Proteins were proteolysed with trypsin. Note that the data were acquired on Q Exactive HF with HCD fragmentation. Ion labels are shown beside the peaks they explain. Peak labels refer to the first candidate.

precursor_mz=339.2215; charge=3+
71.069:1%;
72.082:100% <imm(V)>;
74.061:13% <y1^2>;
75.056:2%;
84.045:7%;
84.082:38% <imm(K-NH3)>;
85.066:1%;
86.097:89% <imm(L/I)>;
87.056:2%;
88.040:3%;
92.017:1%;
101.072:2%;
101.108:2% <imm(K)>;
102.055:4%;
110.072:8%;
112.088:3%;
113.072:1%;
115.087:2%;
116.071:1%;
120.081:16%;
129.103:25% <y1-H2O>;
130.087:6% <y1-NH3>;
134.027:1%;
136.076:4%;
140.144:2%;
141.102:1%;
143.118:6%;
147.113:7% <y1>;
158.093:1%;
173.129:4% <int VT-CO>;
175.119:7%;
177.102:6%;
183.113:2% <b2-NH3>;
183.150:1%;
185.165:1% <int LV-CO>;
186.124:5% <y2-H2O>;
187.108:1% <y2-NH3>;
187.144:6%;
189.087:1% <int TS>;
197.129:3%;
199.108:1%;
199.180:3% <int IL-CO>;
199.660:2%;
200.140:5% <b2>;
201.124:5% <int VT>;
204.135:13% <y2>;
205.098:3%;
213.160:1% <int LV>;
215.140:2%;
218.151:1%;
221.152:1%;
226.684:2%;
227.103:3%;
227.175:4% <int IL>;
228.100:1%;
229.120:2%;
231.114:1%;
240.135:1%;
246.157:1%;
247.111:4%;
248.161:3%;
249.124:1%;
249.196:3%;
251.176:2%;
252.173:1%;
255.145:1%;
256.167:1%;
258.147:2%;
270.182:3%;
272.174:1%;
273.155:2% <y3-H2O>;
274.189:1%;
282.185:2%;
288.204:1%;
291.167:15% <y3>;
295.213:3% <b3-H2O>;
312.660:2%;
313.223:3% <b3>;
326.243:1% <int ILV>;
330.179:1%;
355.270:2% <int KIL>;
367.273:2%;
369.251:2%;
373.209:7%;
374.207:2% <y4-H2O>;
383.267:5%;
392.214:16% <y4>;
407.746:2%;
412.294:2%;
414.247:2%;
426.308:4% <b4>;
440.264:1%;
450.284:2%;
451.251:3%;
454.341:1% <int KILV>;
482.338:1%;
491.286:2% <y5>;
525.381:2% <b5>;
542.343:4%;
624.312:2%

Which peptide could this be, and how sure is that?
AKILVVTSGK
Certainty: 0.99

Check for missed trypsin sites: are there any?
It contains 1, located after K2.

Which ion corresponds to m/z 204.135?
At m/z 204.135 the ion is y2, which denotes the last 2 residues (GK), charge 1+.